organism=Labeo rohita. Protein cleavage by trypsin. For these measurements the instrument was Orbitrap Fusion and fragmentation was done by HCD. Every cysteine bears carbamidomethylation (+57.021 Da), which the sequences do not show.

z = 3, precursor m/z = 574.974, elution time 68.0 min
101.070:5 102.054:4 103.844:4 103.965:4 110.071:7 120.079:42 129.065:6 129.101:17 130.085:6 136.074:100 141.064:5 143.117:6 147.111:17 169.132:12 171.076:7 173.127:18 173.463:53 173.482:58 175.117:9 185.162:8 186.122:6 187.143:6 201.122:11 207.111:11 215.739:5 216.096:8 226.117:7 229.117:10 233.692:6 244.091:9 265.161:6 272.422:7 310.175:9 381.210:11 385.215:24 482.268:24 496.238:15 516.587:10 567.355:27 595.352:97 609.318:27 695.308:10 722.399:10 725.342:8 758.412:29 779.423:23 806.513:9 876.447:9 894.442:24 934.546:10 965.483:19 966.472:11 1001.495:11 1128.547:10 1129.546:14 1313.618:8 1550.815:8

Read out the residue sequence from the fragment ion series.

Precursor record: m/z 574.974 | charge 3+ | neutral mass 1721.900 Da.

y series from the C-terminal end, starting value H2O + H+ (19.018):
y1 147.111: +128.093 = K
y2 310.175: +163.064 = Y
y3 381.210: +71.035 = A
y4 496.238: +115.028 = D
y5 609.318: +113.080 = L/I
y6 722.399: +113.081 = L/I
y7 779.423: +57.024 = G
y8 894.442: +115.019 = D
y9 965.483: +71.041 = A
y10 1128.547: +163.064 = Y
Step from the last y ion to MH+: 594.36 = a gap, not read here

b ions, from the N-terminus, starting at a proton (1.007):
b? 385.215: +384.208 = a gap, not read here
b? 482.268: +97.053 = P
b? 595.352: +113.084 = L/I
b? 758.412: +163.060 = Y
b? 1001.495: +243.083 = a gap, perhaps D + Q, or E + N, or G + W

What the steps support is [gap 384.208]PLYADGLLDAYK; they leave the rest open. Mass does not tell L from I, so L stands for either.

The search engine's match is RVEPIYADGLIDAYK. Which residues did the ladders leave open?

RVE accounts for the 384.208 gap (calc. 384.212).
Its calculated mass is 1721.899 Da, and the precursor gives 1721.900.

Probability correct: 99%
Explained peaks: y1 (147.111), y2 (310.175), y3 (381.210), y4 (496.238), y5 (609.318), y6 (722.399), y7 (779.423), y8 (894.442), y9 (965.483), y10 (1128.547), b3 (385.215), b4 (482.268), b5 (595.352), b6 (758.412), b9 (1001.495), y1-18 (129.101), y1-17 (130.085), y8-18 (876.447), b2-17^2 (120.079), a5 (567.355), int(VE-28) (201.122), int(VE) (229.117), int(ADG) (244.091), E immonium (102.054), Y immonium (136.074)